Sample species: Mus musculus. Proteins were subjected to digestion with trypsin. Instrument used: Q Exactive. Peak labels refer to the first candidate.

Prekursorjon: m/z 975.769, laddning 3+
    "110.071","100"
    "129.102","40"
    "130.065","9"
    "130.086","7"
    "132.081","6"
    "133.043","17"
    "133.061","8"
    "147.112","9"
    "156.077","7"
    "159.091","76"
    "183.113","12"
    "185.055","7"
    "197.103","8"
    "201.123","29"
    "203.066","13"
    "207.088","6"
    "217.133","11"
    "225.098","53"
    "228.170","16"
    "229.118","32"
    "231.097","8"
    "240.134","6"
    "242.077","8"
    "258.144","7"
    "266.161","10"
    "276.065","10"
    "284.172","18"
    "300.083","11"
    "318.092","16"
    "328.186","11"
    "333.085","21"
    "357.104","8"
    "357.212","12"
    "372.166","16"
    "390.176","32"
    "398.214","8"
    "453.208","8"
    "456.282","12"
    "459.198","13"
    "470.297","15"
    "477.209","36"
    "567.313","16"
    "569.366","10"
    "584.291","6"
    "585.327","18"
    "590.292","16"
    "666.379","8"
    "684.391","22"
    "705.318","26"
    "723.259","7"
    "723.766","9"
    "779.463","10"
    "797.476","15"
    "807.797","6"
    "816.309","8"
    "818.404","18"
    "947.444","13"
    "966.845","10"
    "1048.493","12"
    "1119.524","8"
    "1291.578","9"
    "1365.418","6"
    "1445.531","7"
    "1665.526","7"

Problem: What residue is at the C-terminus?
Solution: Residue: phenylalanine (F).

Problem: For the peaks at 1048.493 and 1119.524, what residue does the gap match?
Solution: Gap 71.031: alanine (A), residue mass 71.037.

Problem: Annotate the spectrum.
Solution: y(3) +HSF = 390.176, y(4) +S = 477.209, y(5) +I = 590.292, y(6) +D = 705.318, y(7) +L = 818.404, y(8) +E = 947.444, y(9) +T = 1048.493, y(10) +A = 1119.524, y(12) +GD = 1291.578, b(2) +EV = 229.118, b(3) +V = 328.186, b(4) +K = 456.282, b(5) +E = 585.327, b(6) +V = 684.391, b(7) +I = 797.476, y(3)-H2O = 372.166, y(4)-H2O = 459.198, b(5)-H2O = 567.313, b(6)-H2O = 666.379, b(7)-H2O = 779.463, a(2) = 201.123, SD-H2O internal = 185.055, SH-CO internal = 197.103, SD internal = 203.066, SH-H2O internal = 207.088, SH internal = 225.098, VK internal = 228.170, TE internal = 231.097, KE-H2O internal = 240.134, KE internal = 258.144, DC[+57.0215] internal = 276.065, SDD-H2O internal = 300.083, SDD internal = 318.092, DC[+57.0215]G internal = 333.085, VKE internal = 357.212, DISH internal = 453.208, KEVI internal = 470.297, imm H = 110.071, imm C(cam) = 133.043

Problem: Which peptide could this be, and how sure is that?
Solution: EVVKEVITSDDGSDC[+57.0215]GDATELDISHSF
Match confidence: 99%
Alternatives: -

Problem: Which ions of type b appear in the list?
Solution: b2, b3, b4, b5, b6 and b7.